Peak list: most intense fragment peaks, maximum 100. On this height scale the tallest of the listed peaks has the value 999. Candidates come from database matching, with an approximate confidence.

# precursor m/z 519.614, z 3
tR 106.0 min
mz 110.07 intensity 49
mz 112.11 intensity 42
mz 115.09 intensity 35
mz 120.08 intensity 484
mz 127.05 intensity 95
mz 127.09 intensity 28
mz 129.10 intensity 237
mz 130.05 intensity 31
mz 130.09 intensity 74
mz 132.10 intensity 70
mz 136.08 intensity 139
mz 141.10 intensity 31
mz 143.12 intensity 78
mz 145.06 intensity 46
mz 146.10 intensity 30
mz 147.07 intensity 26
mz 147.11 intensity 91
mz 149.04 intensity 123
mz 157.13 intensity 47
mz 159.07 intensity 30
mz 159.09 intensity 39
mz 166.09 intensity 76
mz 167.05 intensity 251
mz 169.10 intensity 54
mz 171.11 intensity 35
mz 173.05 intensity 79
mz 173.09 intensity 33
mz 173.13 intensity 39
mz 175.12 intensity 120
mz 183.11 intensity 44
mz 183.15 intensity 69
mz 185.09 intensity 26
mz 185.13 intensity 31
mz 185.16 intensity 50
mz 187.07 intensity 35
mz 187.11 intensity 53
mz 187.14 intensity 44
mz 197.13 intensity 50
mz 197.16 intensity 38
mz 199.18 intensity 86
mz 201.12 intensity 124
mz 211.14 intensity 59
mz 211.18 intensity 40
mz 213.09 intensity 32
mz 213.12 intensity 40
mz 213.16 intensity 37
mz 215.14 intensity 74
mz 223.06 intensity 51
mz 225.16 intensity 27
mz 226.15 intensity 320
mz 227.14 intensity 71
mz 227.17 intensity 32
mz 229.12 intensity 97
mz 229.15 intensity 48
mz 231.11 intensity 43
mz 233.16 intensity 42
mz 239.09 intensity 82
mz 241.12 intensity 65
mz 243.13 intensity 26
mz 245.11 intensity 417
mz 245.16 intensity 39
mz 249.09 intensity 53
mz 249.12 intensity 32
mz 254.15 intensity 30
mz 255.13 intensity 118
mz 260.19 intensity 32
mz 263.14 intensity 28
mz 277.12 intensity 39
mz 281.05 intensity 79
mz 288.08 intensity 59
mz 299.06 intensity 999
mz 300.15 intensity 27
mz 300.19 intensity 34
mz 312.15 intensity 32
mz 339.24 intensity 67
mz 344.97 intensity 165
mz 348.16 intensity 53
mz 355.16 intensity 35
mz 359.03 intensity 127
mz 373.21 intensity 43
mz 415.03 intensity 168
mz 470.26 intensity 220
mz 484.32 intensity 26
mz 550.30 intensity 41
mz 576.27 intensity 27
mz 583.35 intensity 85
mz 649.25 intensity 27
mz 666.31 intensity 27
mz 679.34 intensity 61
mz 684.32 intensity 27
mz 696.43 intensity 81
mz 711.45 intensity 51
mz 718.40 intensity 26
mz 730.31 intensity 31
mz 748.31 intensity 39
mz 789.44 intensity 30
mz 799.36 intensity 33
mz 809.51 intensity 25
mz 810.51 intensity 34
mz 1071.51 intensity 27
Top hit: GDDITM(ox)VLILPKPE
Assignment confidence: 0.99
PTMs: oxidation on M6; Monoisotopic mass: 1555.8167 Da; Intensity explained: 16%; Backbone bonds with an ion: 9 of 13; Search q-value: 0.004; From protein: Antithrombin-III (SERPINC1, P01008); Species: Homo sapiens; Observed mass: 1555.820 Da; Stretches of unproven order: G1-D2, I4-M6, P13-E14
Peak identities: 245.11 is y2, 373.21 is y3, 187.11 is y3 2+, 470.26 is y4, 583.35 is y5, 696.43 is y6, 809.51 is y7, 173.05 is b2, 288.08 is b3, 649.25 is b6, 748.31 is b7, 130.05 is y1-H2O, 684.32 is b7-CH4SO, 730.31 is b7-H2O, 145.06 is a2

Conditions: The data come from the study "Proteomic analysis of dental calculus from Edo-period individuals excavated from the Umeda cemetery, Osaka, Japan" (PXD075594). Derived from Homo sapiens. The sample: material: dental calculus (archaeological). The protease here was trypsin. Fragmentation: HCD; instrument: Q Exactive Plus.